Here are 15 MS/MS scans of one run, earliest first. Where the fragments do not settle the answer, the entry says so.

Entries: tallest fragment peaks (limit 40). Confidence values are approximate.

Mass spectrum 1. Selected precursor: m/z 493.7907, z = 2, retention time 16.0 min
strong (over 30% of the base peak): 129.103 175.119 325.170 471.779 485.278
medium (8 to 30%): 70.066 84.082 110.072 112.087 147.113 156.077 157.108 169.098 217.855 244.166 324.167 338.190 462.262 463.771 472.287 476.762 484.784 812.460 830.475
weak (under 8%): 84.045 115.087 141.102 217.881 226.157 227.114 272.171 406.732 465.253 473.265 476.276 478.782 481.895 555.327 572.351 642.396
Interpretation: RSTPLKER (almost certain)
Matched intensity: 48% | Species: Mus musculus | Neutral mass: 985.567 Da
Matched peaks: 70.066 Imm-P | 84.045 Imm-E-H2O | 84.082 Imm-K-NH3 | 112.087 Imm-R-NH3 | 157.108 y1-H2O | 175.119 y1 | 227.114 b2-NH3 | 406.732 b7^2+ | 484.784 precursor-H2O^2+ | 485.278 precursor-NH3^2+ | 555.327 b5 | 642.396 y5 | 812.460 b7 | 830.475 y7

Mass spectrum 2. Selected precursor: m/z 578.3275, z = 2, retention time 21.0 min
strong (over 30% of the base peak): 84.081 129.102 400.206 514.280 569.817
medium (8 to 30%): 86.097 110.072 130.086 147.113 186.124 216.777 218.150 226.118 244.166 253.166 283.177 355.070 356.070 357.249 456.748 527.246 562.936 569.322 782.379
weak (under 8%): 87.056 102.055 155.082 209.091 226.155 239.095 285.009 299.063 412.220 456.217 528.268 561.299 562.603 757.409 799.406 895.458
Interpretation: LREERDLPK (almost certain)
Matched intensity: 59% | Species: Mus musculus | Neutral mass: 1154.640 Da
Matched peaks: 84.081 Imm-K-NH3 | 86.097 Imm-L/I | 102.055 Imm-E | 129.102 y1-H2O | 130.086 y1-NH3 | 147.113 y1 | 226.155 y2-H2O | 244.166 y2 | 253.166 b2-NH3 | 357.249 y3 | 400.206 b6^2+ | 456.748 b7^2+ | 569.322 precursor-H2O^2+ | 569.817 precursor-NH3^2+ | 782.379 b6-NH3 | 799.406 b6 | 895.458 b7-NH3

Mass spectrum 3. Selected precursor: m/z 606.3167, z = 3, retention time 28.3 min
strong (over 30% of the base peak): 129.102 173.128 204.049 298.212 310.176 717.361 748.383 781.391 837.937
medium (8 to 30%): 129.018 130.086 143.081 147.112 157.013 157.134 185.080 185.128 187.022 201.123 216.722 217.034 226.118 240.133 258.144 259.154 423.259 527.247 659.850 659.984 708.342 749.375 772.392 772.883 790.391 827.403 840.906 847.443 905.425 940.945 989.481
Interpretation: AAIQDDRSLVSEEKQK (highly likely)
Matched intensity: 41% | Species: Mus musculus | Neutral mass: 1815.928 Da
Matched peaks: 129.102 y1-H2O | 130.086 y1-NH3 | 143.081 b2 | 147.112 y1 | 258.144 y2-NH3 | 659.850 y11^2+ | 717.361 y12^2+ | 748.383 y6 | 772.392 y13-H2O^2+ | 772.883 y13-NH3^2+ | 781.391 y13^2+ | 827.403 b15-NH3^2+ | 837.937 y14^2+ | 847.443 y7

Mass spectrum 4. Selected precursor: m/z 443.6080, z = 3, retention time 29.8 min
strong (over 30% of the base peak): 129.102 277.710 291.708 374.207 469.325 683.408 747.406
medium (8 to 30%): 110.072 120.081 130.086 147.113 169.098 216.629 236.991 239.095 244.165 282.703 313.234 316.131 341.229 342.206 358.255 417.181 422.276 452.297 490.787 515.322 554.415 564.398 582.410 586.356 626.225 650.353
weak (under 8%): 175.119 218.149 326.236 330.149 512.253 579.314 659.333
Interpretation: RALKIPAM[+15.9949]TIAK (almost certain)
Matched intensity: 79% | Species: Mus musculus | Neutral mass: 1327.802 Da
Matched peaks: 129.102 y1-H2O | 130.086 y1-NH3 | 147.113 y1 | 169.098 internal PA | 218.149 y2 | 282.703 b5-H2O^2+ | 291.708 b5^2+ | 313.234 a3 | 316.131 internal PAM[+15.9949] | 341.229 b3 | 342.206 y7-CH4SO^2+ | 374.207 y7^2+ | 417.181 internal PAM[+15.9949]T | 422.276 precursor-CH4SO^3+ | 452.297 b4-NH3 | 469.325 b4 | 490.787 b9-H2O^2+ | 515.322 y5-CH4SO | 554.415 a5 | 564.398 b5-H2O | 579.314 y5 | 582.410 b5 | 586.356 y6-CH4SO | 650.353 y6 | 683.408 y7-CH4SO | 747.406 y7

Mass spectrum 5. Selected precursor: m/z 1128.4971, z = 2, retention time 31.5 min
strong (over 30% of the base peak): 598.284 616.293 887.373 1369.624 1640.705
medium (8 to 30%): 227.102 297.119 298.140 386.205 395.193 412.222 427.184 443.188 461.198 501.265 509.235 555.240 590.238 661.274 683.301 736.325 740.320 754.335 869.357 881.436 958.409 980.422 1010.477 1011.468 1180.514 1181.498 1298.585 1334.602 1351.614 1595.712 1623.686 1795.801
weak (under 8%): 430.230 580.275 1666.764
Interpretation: ETKAADPPAENSSAPEAEQGGAE (highly likely)
Matched intensity: 84% | Species: Mus musculus | Neutral mass: 2254.980 Da
Matched peaks: 227.102 internal PE | 298.140 internal PAE | 386.205 internal KAAD | 395.193 internal PPAE | 412.222 b4-H2O | 427.184 internal PEAE | 430.230 b4 | 443.188 y5-H2O | 461.198 y5 | 501.265 b5 | 509.235 internal PPAEN | 555.240 internal PEAEQ | 590.238 y6 | 598.284 b6-H2O | 616.293 b6 | 661.274 y7 | 869.357 y9-H2O | 881.436 b9 | 887.373 y9 | 958.409 y10 | 1010.477 b10 | 1298.585 b13 | 1351.614 b14-H2O | 1369.624 b14 | 1595.712 b16 | 1623.686 y17-NH3 | 1640.705 y17 | 1666.764 b17 | 1795.801 b18

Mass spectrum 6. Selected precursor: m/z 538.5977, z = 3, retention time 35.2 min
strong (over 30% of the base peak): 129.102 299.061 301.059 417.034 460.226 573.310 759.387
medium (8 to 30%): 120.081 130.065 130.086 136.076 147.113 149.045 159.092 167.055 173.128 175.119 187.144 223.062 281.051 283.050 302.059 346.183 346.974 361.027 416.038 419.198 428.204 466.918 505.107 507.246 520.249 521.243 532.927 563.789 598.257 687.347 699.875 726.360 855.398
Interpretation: YRYDKEWLNNGR (almost certain)
Matched intensity: 34% | Species: Mus musculus | Neutral mass: 1612.771 Da
Matched peaks: 136.076 Imm-Y | 159.092 Imm-W | 175.119 y1 | 346.183 y3 | 419.198 b6-H2O^2+ | 428.204 b6^2+ | 460.226 y4 | 521.243 b7^2+ | 532.927 precursor-NH3^3+ | 573.310 y5 | 598.257 b4 | 726.360 b5 | 759.387 y6 | 855.398 b6

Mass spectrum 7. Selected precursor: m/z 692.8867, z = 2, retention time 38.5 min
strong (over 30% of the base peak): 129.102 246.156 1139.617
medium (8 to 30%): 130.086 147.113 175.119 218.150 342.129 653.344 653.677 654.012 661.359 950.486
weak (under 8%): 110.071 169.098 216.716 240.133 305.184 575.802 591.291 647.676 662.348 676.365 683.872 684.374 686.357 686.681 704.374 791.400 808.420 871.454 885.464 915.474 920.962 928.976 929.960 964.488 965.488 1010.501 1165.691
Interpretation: AASGALRNLAVDAR (about even)
Neutral mass: 1383.759 Da
Matched peaks: 175.119 y1 | 246.156 y2 | 683.872 precursor-H2O^2+ | 684.374 precursor-NH3^2+ | 1139.617 b12

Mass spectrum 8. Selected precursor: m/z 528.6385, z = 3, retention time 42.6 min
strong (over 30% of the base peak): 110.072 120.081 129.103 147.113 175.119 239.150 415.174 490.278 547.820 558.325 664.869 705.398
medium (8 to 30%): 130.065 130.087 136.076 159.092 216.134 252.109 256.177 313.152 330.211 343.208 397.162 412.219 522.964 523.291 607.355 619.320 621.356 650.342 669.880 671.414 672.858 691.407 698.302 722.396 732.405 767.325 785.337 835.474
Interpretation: VRPTREILEFPAR (almost certain)
Matched intensity: 42% | Species: Mus musculus | Neutral mass: 1582.894 Da
Matched peaks: 120.081 b2-NH3^2+ | 175.119 y1 | 239.150 b2-NH3 | 256.177 b2 | 343.208 y3 | 490.278 y4 | 522.964 precursor-NH3^3+ | 547.820 b9^2+ | 619.320 y5 | 621.356 b10^2+ | 664.869 y11^2+ | 669.880 b11^2+ | 705.398 b12^2+ | 722.396 b6-NH3 | 732.405 y6 | 835.474 b7-NH3

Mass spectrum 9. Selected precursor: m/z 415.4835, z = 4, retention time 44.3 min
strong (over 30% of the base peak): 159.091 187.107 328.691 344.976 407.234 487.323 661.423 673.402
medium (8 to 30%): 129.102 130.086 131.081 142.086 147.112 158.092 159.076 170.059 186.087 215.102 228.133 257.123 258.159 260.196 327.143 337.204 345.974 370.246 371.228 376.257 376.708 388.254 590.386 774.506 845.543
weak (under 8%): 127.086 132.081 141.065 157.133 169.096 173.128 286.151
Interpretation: KTQNLFDPEVVQIK (highly likely)
Matched intensity: 22% | Species: Mus musculus | Neutral mass: 1657.905 Da
Matched peaks: 129.102 y1-H2O | 130.086 y1-NH3 | 147.112 y1 | 260.196 y2 | 370.246 y3-H2O | 371.228 y3-NH3 | 388.254 y3 | 487.323 y4

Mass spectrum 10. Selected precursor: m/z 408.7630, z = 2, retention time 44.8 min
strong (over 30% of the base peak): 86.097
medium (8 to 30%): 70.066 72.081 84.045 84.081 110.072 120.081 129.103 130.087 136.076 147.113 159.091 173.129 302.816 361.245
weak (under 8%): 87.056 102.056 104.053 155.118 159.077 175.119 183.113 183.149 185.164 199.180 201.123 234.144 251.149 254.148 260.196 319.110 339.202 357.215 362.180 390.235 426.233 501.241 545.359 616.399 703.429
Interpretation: LSAAITLK (almost certain)
Matched intensity: 59% | Species: Mus musculus | Neutral mass: 815.511 Da
Matched peaks: 84.081 Imm-K-NH3 | 86.097 Imm-L/I | 129.103 y1-H2O | 130.087 y1-NH3 | 147.113 y1 | 159.077 internal SA | 173.129 a2 | 183.113 b2-H2O | 201.123 b2 | 254.148 b3-H2O | 260.196 y2 | 357.215 internal AAIT | 361.245 y3 | 545.359 y5 | 616.399 y6 | 703.429 y7

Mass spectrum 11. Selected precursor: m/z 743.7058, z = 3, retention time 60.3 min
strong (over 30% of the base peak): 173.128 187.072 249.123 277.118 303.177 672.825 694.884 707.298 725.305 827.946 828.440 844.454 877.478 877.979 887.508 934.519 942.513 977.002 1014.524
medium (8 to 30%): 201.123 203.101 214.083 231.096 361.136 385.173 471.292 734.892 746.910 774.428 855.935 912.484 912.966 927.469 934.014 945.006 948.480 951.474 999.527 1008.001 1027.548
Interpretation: FEELNM[+15.9949]DLFRSTMKPVQK (less likely) / FEELNMDLFRSTM[+15.9949]KPVQK (less likely)
Positional isomers that this scan does not fully resolve.
Neutral mass: 2228.096 Da
Matched peaks under the best match: 249.123 a2 | 277.118 b2 | 471.292 y4 | 855.935 y14^2+ | 912.484 y15^2+ | 945.006 y16-CH4SO^2+ | 977.002 y16^2+

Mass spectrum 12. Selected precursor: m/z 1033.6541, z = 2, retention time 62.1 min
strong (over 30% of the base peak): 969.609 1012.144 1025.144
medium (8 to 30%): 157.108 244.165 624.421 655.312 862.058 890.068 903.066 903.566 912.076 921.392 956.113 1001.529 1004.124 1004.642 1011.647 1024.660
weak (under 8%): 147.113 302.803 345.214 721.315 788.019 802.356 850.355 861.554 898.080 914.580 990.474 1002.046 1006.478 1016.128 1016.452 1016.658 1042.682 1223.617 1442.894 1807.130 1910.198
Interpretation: RQILLPFRKPLIVFTPK (almost certain)
Matched intensity: 37% | Neutral mass: 2065.294 Da
Matched peaks: 147.113 y1 | 244.165 y2 | 345.214 y3 | 624.421 b5 | 788.019 b13^2+ | 861.554 b14^2+ | 862.058 b14^2+ iso1 | 903.066 b15-H2O^2+ | 903.566 b15-NH3^2+ | 912.076 b15^2+ | 914.580 y8 | 1025.144 precursor-NH3^2+ | 1442.894 y12 | 1910.198 y16

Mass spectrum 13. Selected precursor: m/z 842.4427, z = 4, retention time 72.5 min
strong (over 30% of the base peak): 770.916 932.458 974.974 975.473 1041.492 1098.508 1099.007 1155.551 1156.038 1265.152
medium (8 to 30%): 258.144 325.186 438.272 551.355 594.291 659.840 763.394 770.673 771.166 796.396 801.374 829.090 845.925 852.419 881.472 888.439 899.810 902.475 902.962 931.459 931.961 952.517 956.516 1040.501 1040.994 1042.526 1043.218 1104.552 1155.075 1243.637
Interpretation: ESAPQVLLPEEEKIIVEETKSNGQTVIEEK (about even)
Neutral mass: 3365.742 Da
Matched peaks: 258.144 y2-H2O | 594.291 b6-H2O | 770.673 y27^4+ | 796.396 y14^2+ | 845.925 y15^2+ | 881.472 y23^3+ | 902.475 y16^2+ | 1104.552 y10 | 1265.152 y22^2+

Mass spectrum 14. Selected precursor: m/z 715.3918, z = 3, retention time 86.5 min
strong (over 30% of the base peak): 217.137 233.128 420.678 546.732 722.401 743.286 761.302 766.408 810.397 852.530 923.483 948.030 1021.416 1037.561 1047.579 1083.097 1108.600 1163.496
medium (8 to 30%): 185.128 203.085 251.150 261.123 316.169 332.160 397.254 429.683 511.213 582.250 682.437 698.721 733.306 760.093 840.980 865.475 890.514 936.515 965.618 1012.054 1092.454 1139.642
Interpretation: [-17.0265]-QLKEAEQILATAVYQAKEK (highly likely)
Matched intensity: 17% | Species: Mus musculus | Neutral mass: 2143.154 Da
Matched peaks: 766.408 y6 | 810.397 b7 | 865.475 y7 | 923.483 b8 | 936.515 y8 | 1037.561 y9 | 1108.600 y10

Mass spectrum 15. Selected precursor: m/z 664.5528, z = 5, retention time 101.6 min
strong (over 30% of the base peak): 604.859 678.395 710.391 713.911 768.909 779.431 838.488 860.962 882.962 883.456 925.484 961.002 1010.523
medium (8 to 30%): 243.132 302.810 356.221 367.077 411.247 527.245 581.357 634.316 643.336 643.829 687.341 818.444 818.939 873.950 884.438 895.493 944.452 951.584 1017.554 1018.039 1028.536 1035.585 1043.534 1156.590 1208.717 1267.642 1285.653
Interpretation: ELVTNRTVDWALAEYMAFGSLLKEGIHVR (almost certain)
Matched intensity: 67% | Species: Mus musculus | Neutral mass: 3317.728 Da
Matched peaks: 243.132 b2 | 411.247 y3 | 581.357 y5 | 604.859 y11^2+ | 634.316 b11-H2O^2+ | 643.336 b11^2+ | 678.395 y12^2+ | 710.391 y6 | 713.911 y13^2+ | 779.431 y14^2+ | 838.488 y7 | 860.962 y15^2+ | 895.493 b8-H2O | 925.484 y16^2+ | 951.584 y8 | 961.002 y17^2+ | 1010.523 b9-H2O | 1017.554 y18^2+ | 1028.536 b9 | 1208.717 y11 | 1267.642 b11-H2O | 1285.653 b11

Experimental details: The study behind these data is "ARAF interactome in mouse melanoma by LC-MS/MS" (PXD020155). The origin of the sample is Mus musculus. Experimental condition: strain: NRAS-mutated mouse melanoma cells; material: cultured melanoma cells; medium: HAM F-12 with 10% fetal bovine serum; extract: anti-ARAF immunoprecipitation, on-bead tryptic digest. Cleavage enzyme: trypsin. Note that the data were acquired on Q Exactive HF-X with HCD fragmentation.